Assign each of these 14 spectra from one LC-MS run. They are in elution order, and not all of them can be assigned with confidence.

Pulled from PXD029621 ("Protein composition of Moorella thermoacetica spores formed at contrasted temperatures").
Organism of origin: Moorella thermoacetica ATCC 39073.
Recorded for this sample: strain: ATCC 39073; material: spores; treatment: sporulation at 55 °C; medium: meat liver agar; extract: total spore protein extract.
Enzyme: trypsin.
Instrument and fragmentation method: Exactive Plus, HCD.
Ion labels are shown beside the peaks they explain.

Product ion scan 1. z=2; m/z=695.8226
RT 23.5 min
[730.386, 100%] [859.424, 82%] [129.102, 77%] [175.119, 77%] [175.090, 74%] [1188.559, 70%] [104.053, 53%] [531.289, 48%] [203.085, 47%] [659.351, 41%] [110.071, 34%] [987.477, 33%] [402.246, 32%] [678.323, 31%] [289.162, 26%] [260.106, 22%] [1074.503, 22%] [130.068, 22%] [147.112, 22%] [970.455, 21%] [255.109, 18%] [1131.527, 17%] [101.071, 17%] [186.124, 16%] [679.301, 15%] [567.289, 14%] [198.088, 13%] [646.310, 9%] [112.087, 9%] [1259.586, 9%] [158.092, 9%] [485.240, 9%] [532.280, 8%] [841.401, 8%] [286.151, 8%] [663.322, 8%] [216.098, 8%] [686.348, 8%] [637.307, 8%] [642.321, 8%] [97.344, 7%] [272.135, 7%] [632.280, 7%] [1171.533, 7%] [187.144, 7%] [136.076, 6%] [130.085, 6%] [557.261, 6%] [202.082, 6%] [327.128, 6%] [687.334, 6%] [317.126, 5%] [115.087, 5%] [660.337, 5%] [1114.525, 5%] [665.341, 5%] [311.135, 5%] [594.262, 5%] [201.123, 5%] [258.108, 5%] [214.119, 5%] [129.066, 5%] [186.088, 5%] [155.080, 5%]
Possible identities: no confident match

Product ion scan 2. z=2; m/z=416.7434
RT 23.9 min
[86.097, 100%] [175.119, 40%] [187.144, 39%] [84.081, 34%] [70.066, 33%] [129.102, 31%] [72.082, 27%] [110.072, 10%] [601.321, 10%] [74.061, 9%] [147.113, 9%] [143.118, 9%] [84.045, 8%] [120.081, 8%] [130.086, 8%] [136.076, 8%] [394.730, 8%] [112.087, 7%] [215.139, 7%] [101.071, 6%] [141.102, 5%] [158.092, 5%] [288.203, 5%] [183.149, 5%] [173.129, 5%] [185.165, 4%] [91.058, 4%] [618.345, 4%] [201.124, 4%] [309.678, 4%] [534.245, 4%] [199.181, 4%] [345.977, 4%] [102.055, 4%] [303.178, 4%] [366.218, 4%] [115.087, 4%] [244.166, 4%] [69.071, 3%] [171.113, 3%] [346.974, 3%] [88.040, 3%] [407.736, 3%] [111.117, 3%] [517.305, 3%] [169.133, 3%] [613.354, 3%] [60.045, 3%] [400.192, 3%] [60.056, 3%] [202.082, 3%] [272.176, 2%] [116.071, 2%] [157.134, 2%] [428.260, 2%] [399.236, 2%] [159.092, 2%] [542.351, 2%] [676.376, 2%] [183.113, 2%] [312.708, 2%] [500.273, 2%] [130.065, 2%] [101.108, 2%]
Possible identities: unidentified

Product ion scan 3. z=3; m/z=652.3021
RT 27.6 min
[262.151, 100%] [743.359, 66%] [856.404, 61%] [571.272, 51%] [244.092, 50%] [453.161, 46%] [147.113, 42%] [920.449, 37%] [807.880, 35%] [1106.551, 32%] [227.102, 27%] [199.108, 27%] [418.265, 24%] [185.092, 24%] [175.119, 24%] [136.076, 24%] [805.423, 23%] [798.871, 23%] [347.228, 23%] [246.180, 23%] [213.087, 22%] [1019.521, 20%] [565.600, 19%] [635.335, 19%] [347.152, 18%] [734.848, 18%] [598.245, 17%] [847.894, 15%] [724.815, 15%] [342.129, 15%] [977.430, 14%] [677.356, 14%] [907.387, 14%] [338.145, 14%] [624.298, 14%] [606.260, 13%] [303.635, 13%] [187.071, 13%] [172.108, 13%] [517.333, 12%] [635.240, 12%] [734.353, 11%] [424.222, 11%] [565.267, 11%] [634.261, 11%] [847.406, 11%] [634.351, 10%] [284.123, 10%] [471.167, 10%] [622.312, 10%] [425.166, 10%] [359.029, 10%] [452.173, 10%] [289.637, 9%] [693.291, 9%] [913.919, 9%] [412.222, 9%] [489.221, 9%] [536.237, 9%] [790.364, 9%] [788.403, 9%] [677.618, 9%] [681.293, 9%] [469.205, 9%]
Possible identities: no confident match

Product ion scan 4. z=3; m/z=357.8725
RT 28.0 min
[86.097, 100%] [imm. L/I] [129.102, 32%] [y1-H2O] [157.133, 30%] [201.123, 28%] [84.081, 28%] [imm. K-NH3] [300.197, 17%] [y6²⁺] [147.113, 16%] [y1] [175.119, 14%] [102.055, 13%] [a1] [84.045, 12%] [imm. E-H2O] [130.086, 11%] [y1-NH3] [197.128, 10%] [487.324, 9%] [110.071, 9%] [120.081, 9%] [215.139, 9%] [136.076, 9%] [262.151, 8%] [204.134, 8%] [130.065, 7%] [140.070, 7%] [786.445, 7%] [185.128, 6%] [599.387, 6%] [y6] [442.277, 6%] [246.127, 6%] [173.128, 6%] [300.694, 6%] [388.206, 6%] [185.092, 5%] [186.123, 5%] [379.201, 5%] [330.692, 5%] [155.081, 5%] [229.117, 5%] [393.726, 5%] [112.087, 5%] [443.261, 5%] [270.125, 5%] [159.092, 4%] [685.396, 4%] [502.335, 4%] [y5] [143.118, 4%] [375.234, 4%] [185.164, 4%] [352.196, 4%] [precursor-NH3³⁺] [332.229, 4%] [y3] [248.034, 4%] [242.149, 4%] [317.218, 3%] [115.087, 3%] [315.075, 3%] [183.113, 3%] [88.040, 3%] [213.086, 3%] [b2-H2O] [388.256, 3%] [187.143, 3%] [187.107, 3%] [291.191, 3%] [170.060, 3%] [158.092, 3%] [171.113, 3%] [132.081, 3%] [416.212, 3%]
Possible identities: {"ETELPGIGKK": 0.65}

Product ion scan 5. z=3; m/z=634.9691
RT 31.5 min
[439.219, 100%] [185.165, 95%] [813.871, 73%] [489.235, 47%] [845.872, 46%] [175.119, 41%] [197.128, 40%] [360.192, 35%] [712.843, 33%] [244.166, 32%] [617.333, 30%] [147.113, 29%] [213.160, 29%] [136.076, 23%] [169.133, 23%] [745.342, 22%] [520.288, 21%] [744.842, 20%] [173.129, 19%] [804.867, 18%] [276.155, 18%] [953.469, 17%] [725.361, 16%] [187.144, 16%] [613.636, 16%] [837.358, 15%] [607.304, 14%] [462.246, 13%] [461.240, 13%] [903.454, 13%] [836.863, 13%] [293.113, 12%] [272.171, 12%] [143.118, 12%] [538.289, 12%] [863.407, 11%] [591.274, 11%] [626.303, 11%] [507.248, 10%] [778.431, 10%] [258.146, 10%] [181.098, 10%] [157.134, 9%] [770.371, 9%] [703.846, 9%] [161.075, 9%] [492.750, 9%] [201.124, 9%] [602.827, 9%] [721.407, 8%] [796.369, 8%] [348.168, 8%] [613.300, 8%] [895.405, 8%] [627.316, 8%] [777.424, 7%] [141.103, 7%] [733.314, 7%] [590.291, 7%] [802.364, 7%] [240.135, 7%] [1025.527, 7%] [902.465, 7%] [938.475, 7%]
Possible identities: unknown

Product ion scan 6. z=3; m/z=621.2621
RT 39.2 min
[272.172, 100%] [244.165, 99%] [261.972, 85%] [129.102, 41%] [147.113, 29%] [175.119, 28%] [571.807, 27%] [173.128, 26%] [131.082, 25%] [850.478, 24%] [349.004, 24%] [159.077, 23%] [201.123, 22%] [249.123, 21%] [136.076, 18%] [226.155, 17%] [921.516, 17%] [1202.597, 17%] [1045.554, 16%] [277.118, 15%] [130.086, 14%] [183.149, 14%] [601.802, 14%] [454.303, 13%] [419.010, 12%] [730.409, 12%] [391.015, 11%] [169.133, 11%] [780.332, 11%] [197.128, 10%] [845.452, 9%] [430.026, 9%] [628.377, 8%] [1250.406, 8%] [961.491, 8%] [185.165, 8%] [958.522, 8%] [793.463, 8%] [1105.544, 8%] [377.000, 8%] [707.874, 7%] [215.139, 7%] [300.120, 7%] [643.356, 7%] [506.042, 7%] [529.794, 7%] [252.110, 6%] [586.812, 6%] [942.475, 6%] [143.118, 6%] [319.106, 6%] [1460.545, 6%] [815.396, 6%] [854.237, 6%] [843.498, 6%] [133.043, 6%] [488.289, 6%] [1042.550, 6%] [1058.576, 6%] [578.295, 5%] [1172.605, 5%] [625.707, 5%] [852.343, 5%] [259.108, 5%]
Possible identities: none found

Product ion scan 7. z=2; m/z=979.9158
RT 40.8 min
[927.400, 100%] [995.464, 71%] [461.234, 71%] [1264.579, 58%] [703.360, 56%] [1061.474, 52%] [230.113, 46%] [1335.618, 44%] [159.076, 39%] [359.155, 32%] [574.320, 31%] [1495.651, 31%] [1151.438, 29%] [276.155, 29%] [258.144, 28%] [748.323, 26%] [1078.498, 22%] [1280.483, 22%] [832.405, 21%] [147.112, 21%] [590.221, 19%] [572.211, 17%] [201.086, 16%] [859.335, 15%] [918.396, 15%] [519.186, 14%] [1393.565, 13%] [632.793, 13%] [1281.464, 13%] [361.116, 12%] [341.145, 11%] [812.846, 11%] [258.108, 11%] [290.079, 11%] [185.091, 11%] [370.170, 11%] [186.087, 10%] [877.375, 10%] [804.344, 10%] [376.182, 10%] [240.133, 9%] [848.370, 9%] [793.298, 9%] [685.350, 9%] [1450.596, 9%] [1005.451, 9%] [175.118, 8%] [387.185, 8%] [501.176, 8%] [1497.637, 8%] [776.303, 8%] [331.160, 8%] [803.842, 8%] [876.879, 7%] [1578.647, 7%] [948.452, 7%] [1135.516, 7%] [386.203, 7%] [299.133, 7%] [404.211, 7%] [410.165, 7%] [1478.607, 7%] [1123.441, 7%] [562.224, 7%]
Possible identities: no peptide assigned

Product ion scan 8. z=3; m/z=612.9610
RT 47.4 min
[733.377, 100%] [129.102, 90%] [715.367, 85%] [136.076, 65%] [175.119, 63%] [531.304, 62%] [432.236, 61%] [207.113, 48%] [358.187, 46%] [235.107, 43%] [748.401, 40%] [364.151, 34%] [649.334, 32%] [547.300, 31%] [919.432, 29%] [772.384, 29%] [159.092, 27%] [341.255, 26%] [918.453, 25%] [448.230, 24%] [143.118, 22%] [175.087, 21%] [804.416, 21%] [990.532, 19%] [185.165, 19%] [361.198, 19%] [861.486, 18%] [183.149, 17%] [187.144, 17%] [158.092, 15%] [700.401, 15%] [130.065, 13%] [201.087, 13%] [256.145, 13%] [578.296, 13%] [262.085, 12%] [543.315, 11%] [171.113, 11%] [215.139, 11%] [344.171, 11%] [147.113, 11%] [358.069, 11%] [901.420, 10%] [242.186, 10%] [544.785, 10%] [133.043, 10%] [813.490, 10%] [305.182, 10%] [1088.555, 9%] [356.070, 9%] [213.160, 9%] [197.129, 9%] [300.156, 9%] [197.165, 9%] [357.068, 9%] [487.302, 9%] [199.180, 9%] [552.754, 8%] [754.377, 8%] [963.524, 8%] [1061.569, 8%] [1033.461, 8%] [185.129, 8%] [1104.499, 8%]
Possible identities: no reliable match

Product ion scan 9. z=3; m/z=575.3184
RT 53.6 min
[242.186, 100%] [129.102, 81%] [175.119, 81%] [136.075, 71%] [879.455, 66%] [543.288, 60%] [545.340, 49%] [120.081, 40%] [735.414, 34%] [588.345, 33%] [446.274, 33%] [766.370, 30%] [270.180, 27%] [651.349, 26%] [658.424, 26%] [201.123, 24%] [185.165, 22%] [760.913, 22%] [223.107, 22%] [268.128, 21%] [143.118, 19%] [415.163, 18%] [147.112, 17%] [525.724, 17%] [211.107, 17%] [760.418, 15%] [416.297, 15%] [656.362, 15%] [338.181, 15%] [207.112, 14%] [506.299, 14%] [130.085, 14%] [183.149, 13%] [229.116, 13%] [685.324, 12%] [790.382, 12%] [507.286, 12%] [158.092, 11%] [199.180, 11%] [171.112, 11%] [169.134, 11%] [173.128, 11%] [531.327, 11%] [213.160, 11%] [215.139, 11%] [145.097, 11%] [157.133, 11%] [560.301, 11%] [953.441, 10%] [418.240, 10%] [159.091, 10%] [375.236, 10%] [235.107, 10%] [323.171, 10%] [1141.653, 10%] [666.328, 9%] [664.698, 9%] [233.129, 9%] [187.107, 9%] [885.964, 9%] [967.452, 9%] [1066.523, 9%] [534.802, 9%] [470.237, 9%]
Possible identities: no peptide assigned

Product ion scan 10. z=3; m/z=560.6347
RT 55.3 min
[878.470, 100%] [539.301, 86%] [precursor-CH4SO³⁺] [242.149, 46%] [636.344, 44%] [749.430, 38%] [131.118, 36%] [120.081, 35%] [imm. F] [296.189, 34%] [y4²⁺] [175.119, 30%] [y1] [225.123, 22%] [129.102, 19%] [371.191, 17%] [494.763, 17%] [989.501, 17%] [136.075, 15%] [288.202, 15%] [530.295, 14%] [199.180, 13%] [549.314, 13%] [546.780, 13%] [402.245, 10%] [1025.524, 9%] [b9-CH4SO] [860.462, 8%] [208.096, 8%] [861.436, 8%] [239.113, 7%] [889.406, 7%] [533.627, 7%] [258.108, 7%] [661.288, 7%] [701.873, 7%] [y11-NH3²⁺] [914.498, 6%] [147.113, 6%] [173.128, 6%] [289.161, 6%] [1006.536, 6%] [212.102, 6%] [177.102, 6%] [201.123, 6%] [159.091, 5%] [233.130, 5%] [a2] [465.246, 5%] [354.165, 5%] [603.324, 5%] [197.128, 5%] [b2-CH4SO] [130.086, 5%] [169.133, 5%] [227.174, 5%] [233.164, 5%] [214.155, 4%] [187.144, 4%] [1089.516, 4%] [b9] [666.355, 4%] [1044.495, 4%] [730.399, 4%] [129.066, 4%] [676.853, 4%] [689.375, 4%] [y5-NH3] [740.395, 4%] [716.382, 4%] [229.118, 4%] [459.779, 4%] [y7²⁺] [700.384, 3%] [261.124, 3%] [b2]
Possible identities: {"M(ox)LSREEVLDIFRR": 0.40}

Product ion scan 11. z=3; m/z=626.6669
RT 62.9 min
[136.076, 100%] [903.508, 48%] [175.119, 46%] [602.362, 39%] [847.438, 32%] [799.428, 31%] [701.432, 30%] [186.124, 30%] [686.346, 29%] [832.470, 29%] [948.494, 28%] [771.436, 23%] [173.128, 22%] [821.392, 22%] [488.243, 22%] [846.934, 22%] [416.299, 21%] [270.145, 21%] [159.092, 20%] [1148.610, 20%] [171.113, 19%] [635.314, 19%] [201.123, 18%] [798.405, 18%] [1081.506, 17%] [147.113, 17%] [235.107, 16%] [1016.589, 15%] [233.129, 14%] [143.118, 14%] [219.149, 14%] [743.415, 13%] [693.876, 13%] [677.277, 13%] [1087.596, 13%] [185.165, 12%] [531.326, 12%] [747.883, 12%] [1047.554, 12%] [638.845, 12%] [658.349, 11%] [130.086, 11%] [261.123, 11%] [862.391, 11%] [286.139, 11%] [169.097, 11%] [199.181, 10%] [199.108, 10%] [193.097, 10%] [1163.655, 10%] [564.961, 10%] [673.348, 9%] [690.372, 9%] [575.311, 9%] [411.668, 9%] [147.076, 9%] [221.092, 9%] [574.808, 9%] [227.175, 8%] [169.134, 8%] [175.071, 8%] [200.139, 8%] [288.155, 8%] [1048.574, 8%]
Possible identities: no reliable match
Seems to contain ions of: RIEESAIPYWFPTDR/3 at m/z 627.31, with y1 175.119, y4 488.243, y5 635.314, b6 686.346, b7 799.428, y6 821.392, y8 1081.506

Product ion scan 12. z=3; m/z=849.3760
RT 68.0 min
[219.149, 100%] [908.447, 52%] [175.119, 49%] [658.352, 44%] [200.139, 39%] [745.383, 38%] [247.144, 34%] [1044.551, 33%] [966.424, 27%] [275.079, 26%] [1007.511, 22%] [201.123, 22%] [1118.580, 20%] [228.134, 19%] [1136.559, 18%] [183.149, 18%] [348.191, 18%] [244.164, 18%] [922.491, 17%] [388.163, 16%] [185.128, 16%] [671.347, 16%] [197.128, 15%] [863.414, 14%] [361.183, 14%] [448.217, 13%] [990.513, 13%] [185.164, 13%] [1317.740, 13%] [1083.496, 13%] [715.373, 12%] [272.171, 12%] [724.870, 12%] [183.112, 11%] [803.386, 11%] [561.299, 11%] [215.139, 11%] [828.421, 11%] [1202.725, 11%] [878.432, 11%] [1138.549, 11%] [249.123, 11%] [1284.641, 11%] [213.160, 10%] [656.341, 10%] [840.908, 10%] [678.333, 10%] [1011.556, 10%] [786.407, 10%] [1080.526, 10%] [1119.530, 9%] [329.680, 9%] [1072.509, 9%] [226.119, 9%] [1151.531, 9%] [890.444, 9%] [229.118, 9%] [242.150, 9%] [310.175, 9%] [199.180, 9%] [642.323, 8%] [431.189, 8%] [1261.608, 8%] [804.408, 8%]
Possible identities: no reliable match

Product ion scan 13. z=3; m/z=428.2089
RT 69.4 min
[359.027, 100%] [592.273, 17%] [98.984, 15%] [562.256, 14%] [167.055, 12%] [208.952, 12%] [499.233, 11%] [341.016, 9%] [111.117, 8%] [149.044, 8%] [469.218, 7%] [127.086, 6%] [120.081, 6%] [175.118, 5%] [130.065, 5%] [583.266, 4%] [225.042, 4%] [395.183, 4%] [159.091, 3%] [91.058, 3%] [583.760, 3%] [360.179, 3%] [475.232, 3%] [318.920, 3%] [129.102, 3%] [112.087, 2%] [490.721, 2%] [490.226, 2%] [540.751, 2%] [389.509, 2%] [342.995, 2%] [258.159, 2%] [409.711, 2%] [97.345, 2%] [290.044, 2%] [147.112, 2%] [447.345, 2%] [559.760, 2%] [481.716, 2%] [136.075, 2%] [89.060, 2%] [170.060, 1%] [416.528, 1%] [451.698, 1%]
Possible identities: not identified

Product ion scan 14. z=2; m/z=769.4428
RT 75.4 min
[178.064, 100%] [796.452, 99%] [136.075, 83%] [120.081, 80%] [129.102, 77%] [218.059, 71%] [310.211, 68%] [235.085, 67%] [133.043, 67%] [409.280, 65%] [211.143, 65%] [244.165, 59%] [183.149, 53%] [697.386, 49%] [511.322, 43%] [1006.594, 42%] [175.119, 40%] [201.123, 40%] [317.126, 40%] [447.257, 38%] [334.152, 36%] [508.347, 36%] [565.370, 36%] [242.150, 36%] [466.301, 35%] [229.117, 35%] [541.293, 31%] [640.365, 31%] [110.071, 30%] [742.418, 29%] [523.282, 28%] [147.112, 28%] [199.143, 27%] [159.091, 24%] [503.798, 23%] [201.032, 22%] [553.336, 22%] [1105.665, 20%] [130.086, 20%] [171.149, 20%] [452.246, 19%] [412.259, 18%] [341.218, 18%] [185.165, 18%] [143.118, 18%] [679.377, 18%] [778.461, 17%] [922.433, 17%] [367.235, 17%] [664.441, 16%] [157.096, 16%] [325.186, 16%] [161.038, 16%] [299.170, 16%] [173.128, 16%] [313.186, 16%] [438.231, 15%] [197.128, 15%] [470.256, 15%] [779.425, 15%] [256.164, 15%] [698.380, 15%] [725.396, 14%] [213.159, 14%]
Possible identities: unknown